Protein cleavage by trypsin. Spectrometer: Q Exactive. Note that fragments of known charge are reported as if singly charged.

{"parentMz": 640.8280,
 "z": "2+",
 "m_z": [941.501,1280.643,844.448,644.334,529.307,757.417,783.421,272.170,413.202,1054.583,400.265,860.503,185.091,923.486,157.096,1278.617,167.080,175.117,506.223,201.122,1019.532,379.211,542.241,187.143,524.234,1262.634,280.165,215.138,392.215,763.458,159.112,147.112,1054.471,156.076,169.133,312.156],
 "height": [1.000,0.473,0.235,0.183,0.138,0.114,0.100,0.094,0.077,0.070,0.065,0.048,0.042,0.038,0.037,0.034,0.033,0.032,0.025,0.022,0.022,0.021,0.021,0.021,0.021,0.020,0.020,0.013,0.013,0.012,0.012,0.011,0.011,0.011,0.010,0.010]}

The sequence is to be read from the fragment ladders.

A precursor at m/z 640.8280 with charge 2+ means a neutral mass of 1279.641 Da.

For the y series, read from the C-terminus and start from water plus a proton (19.018):
y1 175.117: +156.099 = R
y2 272.170: +97.053 = P
y3 400.265: +128.095 = K
y4 529.307: +129.042 = E
y5 644.334: +115.027 = D
y6 757.417: +113.083 = L/I
y7 844.448: +87.031 = S
y8 941.501: +97.053 = P
y9 1054.583: +113.082 = L/I
The gap from the last y ion to the whole peptide (MH+) is 226.07, which corresponds to unidentified residues

What the steps support is <gap 226.07>LPSLDEKPR; they leave the rest open. I and L are not distinguished.

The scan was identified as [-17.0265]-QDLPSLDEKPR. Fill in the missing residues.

[-17.0265]-QD weighs 226.059, for the gap of 226.07.
Calculated mass 1279.641 Da; observed 1279.641 Da.

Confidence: near certain, 99%
Assignments: y8 = 941.501 | precursor = 1280.643 | y7 = 844.448 | y5 = 644.334 | y4 = 529.307 | y6 = 757.417 | y2 = 272.170 | int(DLPS) = 413.202 | y9 = 1054.583 | y3 = 400.265 | int(PS) = 185.091 | y8-H2O = 923.486 | int(PS-CO) = 157.096 | int(PS-H2O) = 167.080 | y1 = 175.117 | b5-H2O = 506.223 | int(SL) = 201.122 | y6 2+ = 379.211 | int(PSLDE) = 542.241 | b5 = 524.234 | a3 = 312.156